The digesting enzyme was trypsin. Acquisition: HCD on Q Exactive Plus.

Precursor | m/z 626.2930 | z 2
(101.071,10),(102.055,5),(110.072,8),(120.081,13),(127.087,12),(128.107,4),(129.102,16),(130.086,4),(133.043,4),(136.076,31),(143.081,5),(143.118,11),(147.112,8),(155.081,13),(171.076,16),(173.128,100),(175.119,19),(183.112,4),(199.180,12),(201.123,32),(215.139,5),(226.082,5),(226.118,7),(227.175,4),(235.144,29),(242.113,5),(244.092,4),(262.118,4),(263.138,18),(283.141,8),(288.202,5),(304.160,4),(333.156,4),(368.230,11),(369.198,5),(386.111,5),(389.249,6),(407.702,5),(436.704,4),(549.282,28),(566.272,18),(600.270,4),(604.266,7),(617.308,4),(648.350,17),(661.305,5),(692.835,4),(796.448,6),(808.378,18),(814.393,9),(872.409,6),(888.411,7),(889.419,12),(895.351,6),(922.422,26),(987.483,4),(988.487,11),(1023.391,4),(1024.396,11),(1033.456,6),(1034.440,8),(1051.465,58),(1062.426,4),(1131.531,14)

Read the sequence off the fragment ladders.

A neutral mass of 1250.571 Da follows from the precursor at m/z 626.2930 with charge 2+.

y ions, from the C-terminus, starting at water plus a proton (19.018):
y1 175.119: +156.101 = R
y2 288.202: +113.083 = L/I
y3 389.249: +101.047 = T
y4 549.282: +160.033 = C(+57.02)
y5 648.350: +99.068 = V
y6 808.378: +160.028 = C(+57.02)
y7 922.422: +114.044 = N
y8 1051.465: +129.043 = E
From the last y ion up to MH+: 200.11 = possibly L/I + S, or T + V

Putting the steps together: [gap 200.11]ENC(+57.02)VC(+57.02)TLR. This is not a full sequence. L = Leu or Ile.

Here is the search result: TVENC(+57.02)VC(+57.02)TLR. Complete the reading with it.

Gap 200.11 -> TV (200.116)
The whole peptide comes to 1250.575 Da, against 1250.571 measured.

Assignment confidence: 0.99
Interpreted peaks: {"102.055": "Imm-E", "133.043": "Imm-C(cam)", "173.128": "a2", "175.119": "y1", "183.112": "b2-18", "201.123": "b2", "215.139": "TL internal", "226.082": "EN-18 internal", "244.092": "EN internal", "288.202": "y2", "389.249": "y3", "549.282": "y4", "648.350": "y5", "808.378": "y6", "922.422": "y7", "1033.456": "y8-18", "1034.440": "y8-17", "1051.465": "y8"}